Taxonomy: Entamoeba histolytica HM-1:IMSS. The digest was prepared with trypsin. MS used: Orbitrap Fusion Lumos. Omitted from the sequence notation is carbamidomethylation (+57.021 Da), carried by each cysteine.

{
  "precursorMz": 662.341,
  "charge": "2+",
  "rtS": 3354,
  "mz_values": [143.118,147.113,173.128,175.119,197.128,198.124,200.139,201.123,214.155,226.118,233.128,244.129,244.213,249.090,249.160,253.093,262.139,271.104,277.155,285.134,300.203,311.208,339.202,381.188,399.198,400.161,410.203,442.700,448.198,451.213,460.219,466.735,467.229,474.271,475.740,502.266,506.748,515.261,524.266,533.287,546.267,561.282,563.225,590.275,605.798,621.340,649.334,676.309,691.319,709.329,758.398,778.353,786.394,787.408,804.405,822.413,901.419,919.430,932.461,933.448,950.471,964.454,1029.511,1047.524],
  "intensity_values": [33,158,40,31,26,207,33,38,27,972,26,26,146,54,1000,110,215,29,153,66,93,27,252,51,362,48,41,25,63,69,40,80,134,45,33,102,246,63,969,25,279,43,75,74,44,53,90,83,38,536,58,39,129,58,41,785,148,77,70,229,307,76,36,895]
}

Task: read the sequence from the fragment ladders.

Precursor: m/z 662.341; charge: 2+; neutral mass: 1322.667 Da.

Reading from the C-terminal end, the y series starts at water plus a proton (19.018):
y1 147.113: +128.095 = K
y2 262.139: +115.026 = D
y3 399.198: +137.059 = H
y4 546.267: +147.069 = F
y5 709.329: +163.062 = Y
y6 822.413: +113.084 = L/I
y7 950.471: +128.058 = Q
y8 1047.524: +97.053 = P
Intact peptide (MH+) less the final y ion: 276.15 = a gap that fits L/I + Y (order open)

b ions in order from the N-terminus, measured from a proton (1.007):
b2 277.155: +276.148 = a gap that fits L/I + Y (order open)
b4 502.266: +225.111 = a gap that fits P + Q (order open)

Reading, N- to C-terminus: <276.148>PQLYFHDK (unresolved stretches are given as masses). Any L could be I.

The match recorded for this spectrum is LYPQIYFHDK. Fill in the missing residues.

The gap of 276.148 is LY, calculated 276.147.
Total: 1322.666 Da calculated, 1322.667 Da from the precursor.

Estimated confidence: firm
Fragment assignments: 147.113: y1 | 262.139: y2 | 399.198: y3 | 546.267: y4 | 709.329: y5 | 822.413: y6 | 950.471: y7 | 475.740: y7^2+ | 1047.524: y8 | 524.266: y8^2+ | 605.798: y9^2+ | 277.155: b2 | 502.266: b4 | 244.129: y2-18 | 381.188: y3-18 | 691.319: y5-18 | 804.405: y6-18 | 932.461: y7-18 | 933.448: y7-17 | 466.735: y7-18^2+ | 467.229: y7-17^2+ | 1029.511: y8-18 | 515.261: y8-18^2+ | 249.160: a2 | 474.271: a4 | 198.124: int. PQ-28 | 226.118: int. PQ | 253.093: int. HD | 285.134: int. FH | 339.202: int. PQI | 400.161: int. FHD | 448.198: int. YFH | 561.282: int. IYFH | 563.225: int. YFHD | 649.334: int. PQIYF | 786.394: int. PQIYFH